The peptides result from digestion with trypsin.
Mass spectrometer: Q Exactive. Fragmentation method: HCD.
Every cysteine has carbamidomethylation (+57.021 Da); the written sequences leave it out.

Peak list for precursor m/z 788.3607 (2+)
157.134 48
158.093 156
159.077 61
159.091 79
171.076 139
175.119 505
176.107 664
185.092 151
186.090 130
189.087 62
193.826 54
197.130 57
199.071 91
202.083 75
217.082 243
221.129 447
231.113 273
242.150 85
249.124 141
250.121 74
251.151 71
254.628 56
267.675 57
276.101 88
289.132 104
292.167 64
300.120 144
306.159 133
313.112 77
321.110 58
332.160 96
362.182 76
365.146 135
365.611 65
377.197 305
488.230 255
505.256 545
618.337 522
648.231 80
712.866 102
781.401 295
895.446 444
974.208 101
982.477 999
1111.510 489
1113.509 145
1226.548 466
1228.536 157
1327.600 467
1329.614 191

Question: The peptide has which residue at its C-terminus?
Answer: R, that is, arginine.

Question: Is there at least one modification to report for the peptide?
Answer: No reportable modification.

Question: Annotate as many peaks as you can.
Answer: 175.119 [y(1) +R] | 306.159 [y(2) +M] | 377.197 [y(3) +A] | 505.256 [y(4) +Q] | 618.337 [y(5) +I] | 781.401 [y(6) +Y] | 895.446 [y(7) +N] | 982.477 [y(8) +S] | 1111.510 [y(9) +E] | 1226.548 [y(10) +D] | 1327.600 [y(11) +T] | 249.124 [b(2) +FT] | 158.093 [y(1)-NH3] | 289.132 [y(2)-NH3] | 488.230 [y(4)-NH3] | 231.113 [b(2)-H2O] | 332.160 [b(3)-H2O] | 221.129 [a(2)] | 189.087 [int. TD-CO] | 199.071 [int. TD-H2O] | 202.083 [int. SN] | 217.082 [int. TD] | 242.150 [int. IQ] | 365.146 [int. SNY]

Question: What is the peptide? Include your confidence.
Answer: FTTDESNYIQAMR
Certainty: 99%
Other possibilities: none close

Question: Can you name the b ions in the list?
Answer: b2.

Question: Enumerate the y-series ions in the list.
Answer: y1, y2, y3, y4, y5, y6, y7, y8, y9, y10 and y11.